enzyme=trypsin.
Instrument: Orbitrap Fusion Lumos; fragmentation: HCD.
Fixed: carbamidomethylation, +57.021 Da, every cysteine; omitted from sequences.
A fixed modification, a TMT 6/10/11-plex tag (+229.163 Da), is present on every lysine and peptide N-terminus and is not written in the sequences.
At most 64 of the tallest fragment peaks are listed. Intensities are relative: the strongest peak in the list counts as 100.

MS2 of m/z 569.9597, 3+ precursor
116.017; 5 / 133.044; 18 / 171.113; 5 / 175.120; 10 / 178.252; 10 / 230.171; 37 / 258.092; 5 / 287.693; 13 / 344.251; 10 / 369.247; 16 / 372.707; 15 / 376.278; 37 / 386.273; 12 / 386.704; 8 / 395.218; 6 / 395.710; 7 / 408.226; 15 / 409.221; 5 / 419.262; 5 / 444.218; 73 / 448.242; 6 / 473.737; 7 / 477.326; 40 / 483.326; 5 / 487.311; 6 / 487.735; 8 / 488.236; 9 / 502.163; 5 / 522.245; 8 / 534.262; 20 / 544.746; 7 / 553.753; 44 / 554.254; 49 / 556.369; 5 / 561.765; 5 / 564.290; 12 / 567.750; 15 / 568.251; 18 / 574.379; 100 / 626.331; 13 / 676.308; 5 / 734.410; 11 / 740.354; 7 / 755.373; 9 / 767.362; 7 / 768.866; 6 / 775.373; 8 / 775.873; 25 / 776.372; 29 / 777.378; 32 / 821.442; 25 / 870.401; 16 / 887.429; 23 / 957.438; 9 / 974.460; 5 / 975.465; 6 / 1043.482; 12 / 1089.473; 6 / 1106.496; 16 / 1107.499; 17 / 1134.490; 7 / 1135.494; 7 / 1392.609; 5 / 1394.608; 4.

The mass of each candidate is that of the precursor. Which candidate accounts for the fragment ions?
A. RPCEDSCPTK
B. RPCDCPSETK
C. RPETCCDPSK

Answer: A

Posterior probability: 99%
Labelled peaks: imm C(cam) (133.044); whole tag (230.171); int PC (258.092); y3++ (287.693); y1 (376.278); b1 (386.273); b4++ (386.704); b5++ (444.218); y2 (477.326); b2 (483.326); b6++ (487.735); b6++ isotope (488.236); int PCED (502.163); y3-H2O (556.369); b7++ (567.750); b7++ isotope (568.251); y3 (574.379); b3-NH3 (626.331); y4 (734.410); b4-NH3 (755.373); y5 (821.442); b5-NH3 (870.401); b5 (887.429); b6-NH3 (957.438); b6 (974.460); b6 isotope (975.465); a7 (1106.496); a7 isotope (1107.499); b7 (1134.490); b7 isotope (1135.494)